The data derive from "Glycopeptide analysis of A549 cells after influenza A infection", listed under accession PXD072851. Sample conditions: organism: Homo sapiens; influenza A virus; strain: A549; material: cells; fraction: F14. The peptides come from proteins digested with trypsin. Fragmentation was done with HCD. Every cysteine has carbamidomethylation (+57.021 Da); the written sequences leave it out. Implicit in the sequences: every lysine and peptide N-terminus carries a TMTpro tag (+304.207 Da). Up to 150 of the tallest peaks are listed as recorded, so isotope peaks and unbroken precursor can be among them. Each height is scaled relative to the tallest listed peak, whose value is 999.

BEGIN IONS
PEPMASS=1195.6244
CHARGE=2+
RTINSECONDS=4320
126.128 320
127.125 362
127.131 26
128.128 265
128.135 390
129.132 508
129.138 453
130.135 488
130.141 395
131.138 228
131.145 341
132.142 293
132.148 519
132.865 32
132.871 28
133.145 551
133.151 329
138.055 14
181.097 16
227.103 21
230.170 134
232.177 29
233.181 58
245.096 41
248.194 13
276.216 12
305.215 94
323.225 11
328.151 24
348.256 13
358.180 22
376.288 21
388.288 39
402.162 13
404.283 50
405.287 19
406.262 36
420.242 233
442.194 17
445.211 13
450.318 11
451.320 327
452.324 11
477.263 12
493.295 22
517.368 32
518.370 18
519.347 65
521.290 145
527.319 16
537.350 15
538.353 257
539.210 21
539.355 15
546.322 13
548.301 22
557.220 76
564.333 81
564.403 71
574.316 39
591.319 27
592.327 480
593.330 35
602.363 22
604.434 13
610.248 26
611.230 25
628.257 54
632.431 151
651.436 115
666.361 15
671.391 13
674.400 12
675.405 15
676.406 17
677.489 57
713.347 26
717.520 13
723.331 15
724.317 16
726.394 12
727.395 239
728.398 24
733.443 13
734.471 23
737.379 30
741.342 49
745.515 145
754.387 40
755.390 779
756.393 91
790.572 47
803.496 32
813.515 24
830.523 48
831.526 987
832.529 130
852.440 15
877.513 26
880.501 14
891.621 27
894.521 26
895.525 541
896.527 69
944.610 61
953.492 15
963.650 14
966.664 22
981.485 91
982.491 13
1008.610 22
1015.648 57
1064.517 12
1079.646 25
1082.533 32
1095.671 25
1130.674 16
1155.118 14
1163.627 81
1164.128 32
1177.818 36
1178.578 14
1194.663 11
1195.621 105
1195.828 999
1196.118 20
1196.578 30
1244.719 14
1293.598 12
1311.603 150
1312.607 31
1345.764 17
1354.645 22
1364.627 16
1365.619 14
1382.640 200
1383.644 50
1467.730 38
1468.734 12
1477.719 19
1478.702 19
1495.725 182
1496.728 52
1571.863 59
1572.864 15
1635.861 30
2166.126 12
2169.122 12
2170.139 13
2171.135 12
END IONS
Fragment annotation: 126.13: tag reporter, 127.13: tag reporter, 127.13: tag reporter, 128.13: tag reporter, 128.14: tag reporter, 129.13: tag reporter, 129.14: tag reporter, 130.14: tag reporter, 130.14: tag reporter, 131.14: tag reporter, 131.15: tag reporter, 132.14: tag reporter, 132.15: tag reporter, 133.15: tag reporter, 133.15: tag reporter, 227.10: int. PE, 245.10: int. PM[Oxidation], 305.22: whole tag, 328.15: int. PET, 358.18: int. IPM[Oxidation], 402.16: int. TNDA, 420.24: b1, 442.19: int. PETN, 445.21: int. PM[Oxidation]IS, 451.32: y1, 452.32: y1 13C, 493.30: a2, 521.29: b2, 538.35: y2, 539.36: y2 13C, 557.22: int. PETND, 564.33: a3, 574.32: b3-H2O, 592.33: b3, 593.33: b3 13C, 628.26: int. PETNDA, 651.44: y3, 727.40: a4, 728.40: a4 13C, 734.47: y4-CH4SO, 737.38: b4-H2O, 755.39: b4, 756.39: b4 13C, 831.53: y5-CH4SO, 832.53: y5-CH4SO 13C, 852.44: b5, 877.51: y5-H2O, 895.53: y5, 896.53: y5 13C, 944.61: y6-CH4SO, 953.49: a6, 981.49: b6, 982.49: b6 13C, 1008.61: y6, 1015.65: y7-CH4SO, 1064.52: b7-H2O, 1079.65: y7, 1082.53: b7, 1130.67: y8-CH4SO, 1163.63: precursor-CH4SO^2+, 1164.13: precursor-CH4SO^2+ 13C, 1195.62: precursor^2+, 1196.12: precursor^2+ 13C, 1244.72: y9-CH4SO, 1293.60: b9-H2O, 1311.60: b9, 1312.61: b9 13C, 1345.76: y10-CH4SO, 1354.65: a10, 1364.63: b10-H2O, 1365.62: b10-H2O 13C, 1382.64: b10, 1383.64: b10 13C, 1467.73: a11, 1468.73: a11 13C, 1477.72: b11-H2O, 1478.70: b11-NH3, 1495.73: b11, 1496.73: b11 13C, 1571.86: y12-CH4SO, 1572.86: y12-CH4SO 13C, 1635.86: y12
Peptide call: DTAYPETNDAIPM[Oxidation]ISK
Confidence: very strong, 99%
Next best: none
Theoretical neutral mass: 2389.2332 Da
Precursor error: +0.4 ppm
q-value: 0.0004
Protein match: Structural maintenance of chromosomes protein 3 (SMC3, Q9UQE7)
Organism: Homo sapiens
Observed mass: 2389.234 Da
Stretches of unproven order: N8-D9, P12-M13